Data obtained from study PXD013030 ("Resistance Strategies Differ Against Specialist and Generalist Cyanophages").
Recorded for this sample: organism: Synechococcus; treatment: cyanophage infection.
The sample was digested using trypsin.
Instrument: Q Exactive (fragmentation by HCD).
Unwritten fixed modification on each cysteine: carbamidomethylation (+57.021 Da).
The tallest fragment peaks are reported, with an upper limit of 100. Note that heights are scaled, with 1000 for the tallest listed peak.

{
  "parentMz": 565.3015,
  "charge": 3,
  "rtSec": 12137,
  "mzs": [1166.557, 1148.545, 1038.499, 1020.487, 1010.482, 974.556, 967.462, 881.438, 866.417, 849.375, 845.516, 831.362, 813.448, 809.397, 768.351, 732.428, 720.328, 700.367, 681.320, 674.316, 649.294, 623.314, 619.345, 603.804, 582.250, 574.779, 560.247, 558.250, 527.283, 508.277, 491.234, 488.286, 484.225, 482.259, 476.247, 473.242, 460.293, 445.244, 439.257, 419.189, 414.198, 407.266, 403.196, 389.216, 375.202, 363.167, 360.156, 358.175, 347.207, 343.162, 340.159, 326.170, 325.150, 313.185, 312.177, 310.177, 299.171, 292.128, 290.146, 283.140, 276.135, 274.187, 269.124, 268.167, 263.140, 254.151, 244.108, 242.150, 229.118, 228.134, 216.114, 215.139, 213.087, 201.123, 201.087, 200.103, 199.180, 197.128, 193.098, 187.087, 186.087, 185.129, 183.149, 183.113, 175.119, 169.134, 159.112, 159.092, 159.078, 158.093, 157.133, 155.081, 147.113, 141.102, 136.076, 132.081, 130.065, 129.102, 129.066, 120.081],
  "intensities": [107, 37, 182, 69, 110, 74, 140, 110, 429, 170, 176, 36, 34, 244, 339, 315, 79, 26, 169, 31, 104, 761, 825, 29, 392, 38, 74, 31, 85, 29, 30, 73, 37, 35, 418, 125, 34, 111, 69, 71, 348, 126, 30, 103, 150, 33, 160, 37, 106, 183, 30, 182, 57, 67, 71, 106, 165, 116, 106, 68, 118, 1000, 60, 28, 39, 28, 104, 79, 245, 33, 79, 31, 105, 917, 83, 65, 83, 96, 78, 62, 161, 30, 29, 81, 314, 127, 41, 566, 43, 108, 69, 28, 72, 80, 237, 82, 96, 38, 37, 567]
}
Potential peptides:
* YQAGASAAEILPDFLK [90%]
Mods: none
Molecular formula: C78H120N18O24
Calculated mass: 1692.8723 Da
Precursor error: +6.1 ppm
Bond coverage: 9 of 15
Measured neutral mass: 1692.883 Da
Residues the ladder does not order: Y1-Q2, G4-A7, P12-D13, F14-L15
Fragment matches: 147.11 = y1; 407.27 = y3; 619.35 = y5; 310.18 = y5 2+; 732.43 = y6; 845.52 = y7; 974.56 = y8; 292.13 = b2; 363.17 = b3; 649.29 = b7; 720.33 = b8; 849.38 = b9; 129.10 = y1-H2O; 560.25 = b6-H2O; 831.36 = b9-H2O; 200.10 = AGA internal; 326.17 = LPD internal; 360.16 = PDF internal; 439.26 = ILPD internal; 473.24 = LPDF internal; 120.08 = Imm-F; 136.08 = Imm-Y
Likely interfering peptide: AGFVIPVEISVYEDR (3+), giving 129.07 = b2; 175.12 = y1; 276.14 = b3; 290.15 = y2; 375.20 = b4; 419.19 = y3; 488.29 = b5; 582.25 = y4; 681.32 = y5; 768.35 = y6; 813.45 = b8; 881.44 = y7; 1010.48 = y8